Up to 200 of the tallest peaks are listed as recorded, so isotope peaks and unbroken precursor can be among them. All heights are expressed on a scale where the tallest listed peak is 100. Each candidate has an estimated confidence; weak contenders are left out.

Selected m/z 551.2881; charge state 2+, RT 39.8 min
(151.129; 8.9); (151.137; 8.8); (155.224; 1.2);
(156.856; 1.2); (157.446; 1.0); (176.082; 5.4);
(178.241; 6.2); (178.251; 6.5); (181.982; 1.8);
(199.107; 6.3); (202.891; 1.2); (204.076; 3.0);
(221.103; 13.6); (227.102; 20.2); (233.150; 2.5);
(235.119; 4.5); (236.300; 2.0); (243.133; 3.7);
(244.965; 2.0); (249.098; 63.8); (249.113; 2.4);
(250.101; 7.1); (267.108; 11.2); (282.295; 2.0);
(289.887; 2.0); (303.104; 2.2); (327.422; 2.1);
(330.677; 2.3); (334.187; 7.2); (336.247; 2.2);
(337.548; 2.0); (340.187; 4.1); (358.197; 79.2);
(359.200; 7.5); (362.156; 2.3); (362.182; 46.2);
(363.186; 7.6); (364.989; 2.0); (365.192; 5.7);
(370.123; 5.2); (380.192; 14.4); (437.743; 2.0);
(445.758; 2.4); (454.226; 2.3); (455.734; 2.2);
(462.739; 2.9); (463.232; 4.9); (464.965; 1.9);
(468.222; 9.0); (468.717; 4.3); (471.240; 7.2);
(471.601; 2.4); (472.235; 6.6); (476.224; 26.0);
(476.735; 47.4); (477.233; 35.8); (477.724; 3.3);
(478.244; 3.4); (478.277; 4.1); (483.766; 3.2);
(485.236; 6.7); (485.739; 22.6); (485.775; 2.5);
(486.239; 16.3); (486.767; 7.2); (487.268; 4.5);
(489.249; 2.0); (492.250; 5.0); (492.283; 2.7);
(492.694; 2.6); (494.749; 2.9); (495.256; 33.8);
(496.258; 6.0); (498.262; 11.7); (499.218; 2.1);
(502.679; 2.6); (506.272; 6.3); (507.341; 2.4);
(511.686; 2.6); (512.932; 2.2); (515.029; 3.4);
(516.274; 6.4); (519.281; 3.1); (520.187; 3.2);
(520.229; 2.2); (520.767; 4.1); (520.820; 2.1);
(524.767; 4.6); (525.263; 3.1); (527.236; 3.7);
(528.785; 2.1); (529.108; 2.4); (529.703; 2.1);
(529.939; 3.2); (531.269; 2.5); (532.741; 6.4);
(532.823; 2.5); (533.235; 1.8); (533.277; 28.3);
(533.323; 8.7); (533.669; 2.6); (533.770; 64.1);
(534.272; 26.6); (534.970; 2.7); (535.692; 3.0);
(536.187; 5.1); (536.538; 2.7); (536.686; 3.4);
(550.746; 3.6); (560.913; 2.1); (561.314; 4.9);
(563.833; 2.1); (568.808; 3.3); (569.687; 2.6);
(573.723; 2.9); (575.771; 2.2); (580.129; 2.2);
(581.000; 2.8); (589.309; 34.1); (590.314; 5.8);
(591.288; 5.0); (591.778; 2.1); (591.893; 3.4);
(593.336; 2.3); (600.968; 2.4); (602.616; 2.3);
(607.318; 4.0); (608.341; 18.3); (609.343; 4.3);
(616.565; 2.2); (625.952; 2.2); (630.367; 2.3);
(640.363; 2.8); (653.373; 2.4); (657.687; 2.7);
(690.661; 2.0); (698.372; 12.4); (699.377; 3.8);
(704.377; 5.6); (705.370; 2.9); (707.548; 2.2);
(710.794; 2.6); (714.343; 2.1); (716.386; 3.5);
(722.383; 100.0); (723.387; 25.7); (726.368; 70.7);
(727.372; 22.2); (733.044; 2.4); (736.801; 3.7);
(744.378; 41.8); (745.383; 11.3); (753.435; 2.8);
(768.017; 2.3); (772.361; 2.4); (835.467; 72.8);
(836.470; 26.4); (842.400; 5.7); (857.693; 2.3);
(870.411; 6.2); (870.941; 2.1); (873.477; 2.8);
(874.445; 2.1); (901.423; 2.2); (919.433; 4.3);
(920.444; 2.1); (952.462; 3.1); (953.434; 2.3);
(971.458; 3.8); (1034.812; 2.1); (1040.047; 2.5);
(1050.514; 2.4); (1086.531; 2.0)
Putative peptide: EHINLHPEL (very high, 99%)
PTMs: none
Formula: C49H76N14O15
Theoretical neutral mass: 1100.5615 Da
Error: +0.2 ppm
Matched intensity: 62%
Cleavages seen: 7 of 8
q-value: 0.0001
Source protein: DNA topoisomerase 1 (TOP1, P11387)
Residues: 510-518
Protein's organism: Homo sapiens
Order not shown by the fragments: P7-E8
Fragment matches: {"358.197": "y3", "495.256": "y4", "608.341": "y5", "722.383": "y6", "835.467": "y7", "486.767": "y8^2", "267.108": "b2", "380.192": "b3", "607.318": "b5", "744.378": "b6", "485.739": "b8^2", "243.133": "y2-H2O", "340.187": "y3-H2O", "704.377": "y6-H2O", "249.098": "b2-H2O", "362.182": "b3-H2O", "476.224": "b4-H2O", "589.309": "b5-H2O", "726.368": "b6-H2O", "952.462": "b8-H2O", "476.735": "b8-H2O^2", "716.386": "a6", "199.107": "internal PE-CO", "227.102": "internal PE", "235.119": "internal HP", "365.192": "internal HIN", "478.277": "internal HINL", "250.101": "b2-H2O 13C", "359.200": "y3 13C", "363.186": "b3-H2O 13C", "477.233": "b8-H2O^2 13C", "486.239": "b8^2 13C", "487.268": "y8^2 13C", "496.258": "y4 13C", "590.314": "b5-H2O 13C", "609.343": "y5 13C", "723.387": "y6 13C", "727.372": "b6-H2O 13C", "745.383": "b6 13C", "836.470": "y7 13C"}

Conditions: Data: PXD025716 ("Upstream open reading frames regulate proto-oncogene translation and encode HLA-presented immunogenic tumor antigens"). The sample is from Homo sapiens. The sample: material: CD34-enriched hematopoietic progenitor cells from mobilized blood; clinical group: benign (no hematological malignancy); extract: HLA class I peptides (W6/32 immunoaffinity); method: nano-LC-MS/MS, Orbitrap Fusion Lumos, CID, positive. No protease step here; the peptides were measured undigested. Fragmentation was done with CID.